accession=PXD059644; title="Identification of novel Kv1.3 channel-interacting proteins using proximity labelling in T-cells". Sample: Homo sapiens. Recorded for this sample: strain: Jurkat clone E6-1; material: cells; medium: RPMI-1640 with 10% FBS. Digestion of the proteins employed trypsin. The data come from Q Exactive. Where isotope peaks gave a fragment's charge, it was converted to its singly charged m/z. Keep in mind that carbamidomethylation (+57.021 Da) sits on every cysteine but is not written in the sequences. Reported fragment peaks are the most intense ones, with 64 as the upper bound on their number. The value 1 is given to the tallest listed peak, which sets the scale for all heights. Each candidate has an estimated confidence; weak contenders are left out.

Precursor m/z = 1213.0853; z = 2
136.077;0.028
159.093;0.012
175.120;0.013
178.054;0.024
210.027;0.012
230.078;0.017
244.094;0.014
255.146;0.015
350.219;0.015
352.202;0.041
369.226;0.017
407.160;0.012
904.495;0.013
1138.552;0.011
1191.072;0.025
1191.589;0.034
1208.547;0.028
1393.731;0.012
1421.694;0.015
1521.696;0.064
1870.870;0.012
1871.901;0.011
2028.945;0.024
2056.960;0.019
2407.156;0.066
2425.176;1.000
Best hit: SSSYLPLRPSEGFPNYCTPPR
Probability: 90%
Modifications: only the fixed ones | Formula: C108H161N29O33S | Calculated monoisotopic mass: 2424.1532 Da | Explained intensity: 82% | Bonds covered: 5 of 20 | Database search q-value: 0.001 | Observed mass: 2424.156 Da | Cleavage: one end was not made by the enzyme
Fragment matches: y_1 = 175.120 | y_3 = 369.226 | y_10 = 1208.547 | y_13 = 1521.696 | b_8 = 904.495 | b_13 = 1421.694 | b_18 = 2056.960 | y_2-NH3 = 255.146 | y_3-NH3 = 352.202 | b_3-H2O = 244.094 | b_4-H2O = 407.160 | precursor = 2425.176 | Imm-Y = 136.077